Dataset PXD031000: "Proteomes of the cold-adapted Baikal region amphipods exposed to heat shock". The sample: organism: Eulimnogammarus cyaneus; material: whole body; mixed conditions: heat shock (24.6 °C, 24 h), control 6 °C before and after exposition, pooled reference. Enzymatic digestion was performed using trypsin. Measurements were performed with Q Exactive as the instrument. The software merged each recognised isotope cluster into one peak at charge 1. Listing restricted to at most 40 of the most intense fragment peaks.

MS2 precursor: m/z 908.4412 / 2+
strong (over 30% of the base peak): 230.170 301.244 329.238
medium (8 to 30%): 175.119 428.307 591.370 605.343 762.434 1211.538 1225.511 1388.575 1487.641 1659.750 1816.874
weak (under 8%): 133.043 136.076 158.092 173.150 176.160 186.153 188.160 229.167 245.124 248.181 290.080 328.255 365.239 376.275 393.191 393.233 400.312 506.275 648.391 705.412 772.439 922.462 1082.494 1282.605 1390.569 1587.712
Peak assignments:
m/z 175.119: y1
m/z 393.191: y3
m/z 506.275: y4
m/z 605.343: y5
m/z 1225.511: y11
m/z 1388.575: y12
m/z 1487.641: y13
m/z 329.238: b1
m/z 428.307: b2
m/z 591.370: b3
m/z 648.391: b4
m/z 705.412: b5
m/z 762.434: b6
m/z 922.462: b7
m/z 1082.494: b8
m/z 1211.538: b9
m/z 158.092: y1-NH3
m/z 245.124: y2-NH3
m/z 301.244: a1
m/z 400.312: a2
m/z 290.080: int C[Carbamidomethyl]E
m/z 133.043: imm C(cam)
m/z 136.076: imm Y
m/z 230.170: whole tag
Matches:
1. [TMT6plex]-VVYGGGC[Carbamidomethyl]C[Carbamidomethyl]EVIMSR | 99%
Molecular formula: C73[13C]4H127N20[15N]O23S3 | Calculated monoisotopic mass: 1814.8680 Da | Precursor error: -0.1 ppm | Share of listed intensity explained: 79% | Cleavages seen: 12 of 13 | Residues whose order the peaks leave open: M12-S13